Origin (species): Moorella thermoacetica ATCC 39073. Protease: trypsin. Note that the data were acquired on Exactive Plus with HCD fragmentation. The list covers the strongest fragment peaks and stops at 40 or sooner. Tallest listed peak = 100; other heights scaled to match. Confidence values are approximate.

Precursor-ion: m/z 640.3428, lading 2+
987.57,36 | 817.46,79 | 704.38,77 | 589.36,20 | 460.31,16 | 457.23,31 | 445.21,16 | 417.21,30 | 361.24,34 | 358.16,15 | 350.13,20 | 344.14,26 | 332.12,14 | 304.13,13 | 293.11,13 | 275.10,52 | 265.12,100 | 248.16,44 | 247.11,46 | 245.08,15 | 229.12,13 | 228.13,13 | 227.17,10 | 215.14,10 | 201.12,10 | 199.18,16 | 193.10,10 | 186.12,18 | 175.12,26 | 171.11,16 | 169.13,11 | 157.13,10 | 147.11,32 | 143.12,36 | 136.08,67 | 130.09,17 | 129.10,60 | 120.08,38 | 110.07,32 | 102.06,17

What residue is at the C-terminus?
K = lysine.

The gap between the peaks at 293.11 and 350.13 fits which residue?
The interval measures 57.02 and matches glycine (G), residue mass 57.02.

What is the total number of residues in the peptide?
Residue count: 11.

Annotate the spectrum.
147.11 y1+ +K, 248.16 y2+ +T, 361.24 y3+ +I, 460.31 y4+ +V, 589.36 y5+ +E, 704.38 y6+ +D, 817.46 y7+ +I, 987.57 y9+ +GL, 293.11 b2+ +EY, 350.13 b3+ +G, 129.10 y1-H2O+, 130.09 y1-NH3+, 275.10 b2-H2O+, 332.12 b3-H2O+, 445.21 b4-H2O+, 102.06 a1+, 265.12 a2+, 143.12 internal-GL-CO, 171.11 internal-GL, 199.18 internal-LI-CO, 201.12 internal-ID-CO, 215.14 internal-IT, 227.17 internal-LI, 229.12 internal-ID, 245.08 internal-DE, 344.14 internal-DEV, 358.16 internal-IDE, 457.23 internal-IDEV, 136.08 immonium Y

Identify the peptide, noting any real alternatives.
EYGLIDEVITK
Chance of being right: 99%
Could also be: -

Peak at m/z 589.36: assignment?
m/z 589.36 is y5+: the last 5 residues (EVITK), charge 1+.

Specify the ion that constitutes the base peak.
m/z 265.12 is assigned as a2+, that is, the first 2 residues (EY), charge 1+, minus CO.